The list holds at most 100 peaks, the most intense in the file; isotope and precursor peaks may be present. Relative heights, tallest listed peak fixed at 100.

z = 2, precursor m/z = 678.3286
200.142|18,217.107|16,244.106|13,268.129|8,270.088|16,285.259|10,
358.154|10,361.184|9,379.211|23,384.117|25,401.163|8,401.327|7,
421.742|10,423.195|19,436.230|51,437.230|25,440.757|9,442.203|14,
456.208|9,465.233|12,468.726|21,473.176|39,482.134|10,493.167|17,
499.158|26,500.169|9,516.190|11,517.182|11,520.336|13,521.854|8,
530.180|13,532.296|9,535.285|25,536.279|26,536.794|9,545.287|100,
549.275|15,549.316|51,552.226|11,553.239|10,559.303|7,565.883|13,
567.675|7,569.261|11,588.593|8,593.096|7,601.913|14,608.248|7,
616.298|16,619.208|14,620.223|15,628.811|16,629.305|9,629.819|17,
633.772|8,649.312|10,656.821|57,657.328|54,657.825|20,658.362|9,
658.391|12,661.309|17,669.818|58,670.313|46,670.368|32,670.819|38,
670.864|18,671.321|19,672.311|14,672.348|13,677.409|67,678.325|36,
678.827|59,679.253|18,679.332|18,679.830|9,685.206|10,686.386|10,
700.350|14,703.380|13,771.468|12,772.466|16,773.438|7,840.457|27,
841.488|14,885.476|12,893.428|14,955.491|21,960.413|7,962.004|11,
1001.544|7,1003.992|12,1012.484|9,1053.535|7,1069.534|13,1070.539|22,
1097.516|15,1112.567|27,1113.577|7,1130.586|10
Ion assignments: y3 379.21 | y4 436.23 | y5 549.32 | y7 840.46 | y8 955.49 | y9 1069.53 | y9(2+) 535.29 | b3 401.16 | b4 516.19 | y5-17 532.30 | b4-17 499.16 | b8-17 960.41 | precursor-17(2+) 669.82 | y4 iso1 437.23
Candidate sequences:
* [Carbamyl]-GWNDYKLGFGR (prob. 0.75)
* GWNDYK[Carbamyl]LGFGR (prob. 0.05)
* another sequence or form (prob. 0.20)
Positional isomers that this scan does not fully resolve.

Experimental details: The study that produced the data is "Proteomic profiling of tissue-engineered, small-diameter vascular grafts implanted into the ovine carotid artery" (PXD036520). The sample analysed here came from Ovis aries. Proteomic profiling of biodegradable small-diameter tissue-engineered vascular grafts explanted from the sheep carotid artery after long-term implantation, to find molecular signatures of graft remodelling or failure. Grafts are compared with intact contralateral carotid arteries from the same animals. The protease used was trypsin. What were the spectra measured on? timsTOF Pro.